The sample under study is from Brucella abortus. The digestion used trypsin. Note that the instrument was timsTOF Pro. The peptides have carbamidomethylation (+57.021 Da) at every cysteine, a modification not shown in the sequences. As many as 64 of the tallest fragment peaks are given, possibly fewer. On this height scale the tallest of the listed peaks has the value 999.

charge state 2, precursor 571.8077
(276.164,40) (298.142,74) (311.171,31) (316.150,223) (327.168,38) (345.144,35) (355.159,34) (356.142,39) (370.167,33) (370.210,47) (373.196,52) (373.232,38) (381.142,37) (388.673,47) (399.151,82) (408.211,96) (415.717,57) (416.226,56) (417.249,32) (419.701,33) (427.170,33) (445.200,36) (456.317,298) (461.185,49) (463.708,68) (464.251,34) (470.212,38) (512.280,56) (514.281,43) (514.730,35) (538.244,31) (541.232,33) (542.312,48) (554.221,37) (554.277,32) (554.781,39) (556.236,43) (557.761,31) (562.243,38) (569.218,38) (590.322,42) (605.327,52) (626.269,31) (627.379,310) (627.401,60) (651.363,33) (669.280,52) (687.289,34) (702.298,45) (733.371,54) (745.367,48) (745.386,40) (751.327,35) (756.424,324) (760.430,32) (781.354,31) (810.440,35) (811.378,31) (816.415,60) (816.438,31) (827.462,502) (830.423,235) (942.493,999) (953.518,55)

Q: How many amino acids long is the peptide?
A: Peptide length = 11 residues.

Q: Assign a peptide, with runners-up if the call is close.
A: TVDAEGNPVLK (confident)

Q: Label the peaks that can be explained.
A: 298.142 -> b3-H2O, 311.171 -> int. NPV, 316.150 -> b3, 456.317 -> y4, 512.280 -> y10-H2O 2+, 627.379 -> y6, 669.280 -> b7-H2O, 687.289 -> b7, 756.424 -> y7, 810.440 -> y8-NH3, 827.462 -> y8, 942.493 -> y9

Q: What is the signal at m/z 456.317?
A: Ion y4 is the peak at m/z 456.317: the last 4 residues (PVLK), charge 1+.

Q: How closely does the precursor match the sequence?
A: That is an error of +2.6 ppm, since the calculated m/z is 571.8062.

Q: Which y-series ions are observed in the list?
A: y4, y6, y7, y8 and y9.